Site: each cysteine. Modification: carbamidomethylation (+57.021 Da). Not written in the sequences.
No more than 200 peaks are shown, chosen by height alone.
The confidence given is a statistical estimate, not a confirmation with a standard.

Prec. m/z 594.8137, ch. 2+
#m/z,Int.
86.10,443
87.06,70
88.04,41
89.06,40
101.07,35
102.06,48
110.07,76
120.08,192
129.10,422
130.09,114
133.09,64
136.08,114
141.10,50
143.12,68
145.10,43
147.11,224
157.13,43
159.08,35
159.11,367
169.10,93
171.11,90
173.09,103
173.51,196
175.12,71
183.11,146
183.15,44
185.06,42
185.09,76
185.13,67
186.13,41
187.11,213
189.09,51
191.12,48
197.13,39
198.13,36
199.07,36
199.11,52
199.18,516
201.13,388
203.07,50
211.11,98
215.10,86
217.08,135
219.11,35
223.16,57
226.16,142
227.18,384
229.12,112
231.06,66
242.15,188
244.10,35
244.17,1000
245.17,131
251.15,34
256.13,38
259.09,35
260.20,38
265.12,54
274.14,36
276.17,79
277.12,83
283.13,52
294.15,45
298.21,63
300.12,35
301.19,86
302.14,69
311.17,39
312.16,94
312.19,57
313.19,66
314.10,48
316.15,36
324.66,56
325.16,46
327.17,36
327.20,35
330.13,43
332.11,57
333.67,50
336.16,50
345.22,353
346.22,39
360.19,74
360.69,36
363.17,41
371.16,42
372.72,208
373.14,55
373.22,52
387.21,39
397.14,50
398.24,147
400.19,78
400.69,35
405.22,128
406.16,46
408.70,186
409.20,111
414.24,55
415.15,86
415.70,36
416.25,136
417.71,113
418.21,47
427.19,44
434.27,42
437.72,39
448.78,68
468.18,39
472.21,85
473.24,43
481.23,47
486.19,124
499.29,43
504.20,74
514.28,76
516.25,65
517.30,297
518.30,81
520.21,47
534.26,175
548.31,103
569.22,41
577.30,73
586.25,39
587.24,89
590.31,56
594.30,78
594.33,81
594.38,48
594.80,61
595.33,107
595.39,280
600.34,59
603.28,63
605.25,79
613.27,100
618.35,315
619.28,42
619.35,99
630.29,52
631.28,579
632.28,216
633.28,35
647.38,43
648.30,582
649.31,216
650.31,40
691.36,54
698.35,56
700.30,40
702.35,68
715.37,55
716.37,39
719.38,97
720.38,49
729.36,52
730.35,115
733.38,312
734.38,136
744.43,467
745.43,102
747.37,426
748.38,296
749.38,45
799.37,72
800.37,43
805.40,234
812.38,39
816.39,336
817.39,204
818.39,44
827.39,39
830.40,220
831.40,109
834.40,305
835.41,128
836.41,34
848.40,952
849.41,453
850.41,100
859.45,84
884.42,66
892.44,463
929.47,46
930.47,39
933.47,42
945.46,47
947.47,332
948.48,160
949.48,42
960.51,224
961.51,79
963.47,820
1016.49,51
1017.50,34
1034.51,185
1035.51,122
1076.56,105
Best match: EVTDPVNSSLK (fairly confident)
Calculated mass: 1187.6034 Da | Precursor mass error: +8.0 ppm | Explained intensity: 15% | Protein match: Dihydroxyacetone kinase 1 (DAK1, P54838) | Protein positions: 7-17 | Protein's organism: Saccharomyces cerevisiae | Measured neutral mass: 1187.613 Da | Specificity: one end was not made by the enzyme
Fragment ions: y1 = 147.11 | y2 = 260.20 | y4 = 434.27 | y5 = 548.31 | y6 = 647.38 | y7 = 744.43 | y7^2 = 372.72 | y8 = 859.45 | y9 = 960.51 | b2 = 229.12 | y1-18 = 129.10 | y1-17 = 130.09 | y4-18 = 416.25 | b2-18 = 211.11 | b3-18 = 312.16 | b4-18 = 427.19 | a1 = 102.06 | a2 = 201.13 | imm L/I = 86.10 | imm N = 87.06 | imm D = 88.04 | y7^2 13C = 373.22 | y7 13C = 745.43 | y9 13C = 961.51

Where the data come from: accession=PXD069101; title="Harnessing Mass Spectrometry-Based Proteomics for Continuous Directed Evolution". Source species: Saccharomyces cerevisiae. Enzyme used for proteolysis: trypsin. Fragmentation method: HCD.